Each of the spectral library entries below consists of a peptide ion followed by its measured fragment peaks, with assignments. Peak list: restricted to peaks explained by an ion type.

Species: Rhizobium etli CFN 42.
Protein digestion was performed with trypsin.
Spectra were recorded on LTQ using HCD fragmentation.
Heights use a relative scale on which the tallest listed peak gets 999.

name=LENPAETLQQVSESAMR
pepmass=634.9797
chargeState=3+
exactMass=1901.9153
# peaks
175.119;149 (y1)
215.140;153 (a2)
243.134;200 (b2)
257.125;68 (int QQ)
298.141;100 (int PAE)
357.178;111 (b3)
464.229;205 (y4)
509.244;99 (y9-H2O^2)
593.272;186 (y5)
654.311;141 (b6)
680.304;999 (y6)
737.347;120 (b7-H2O)
738.338;69 (b7-NH3)
755.357;149 (b7)
779.372;444 (y7)
850.433;69 (b8-H2O)
868.442;80 (b8)
890.405;73 (y8-NH3)
907.431;399 (y8)
1018.462;77 (y9-NH3)
1035.490;173 (y9)
1124.562;72 (b10)
ID confidence: almost certain, 99%

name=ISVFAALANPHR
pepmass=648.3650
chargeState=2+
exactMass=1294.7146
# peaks
120.081;346 (immonium F)
173.129;138 (a2)
175.119;218 (y1)
183.113;82 (b2-H2O)
201.124;254 (b2)
282.182;449 (b3-H2O)
300.193;86 (b3)
334.177;111 (int SVF)
405.214;119 (int SVFA)
409.232;326 (y3)
498.773;125 (y9^2)
523.275;300 (y4)
571.326;93 (b6-H2O)
594.312;652 (y5)
707.396;606 (y6)
778.433;952 (y7)
849.471;999 (y8)
996.540;948 (y9)
1095.609;168 (y10)
1182.641;128 (y11)
ID confidence: almost certain, 99%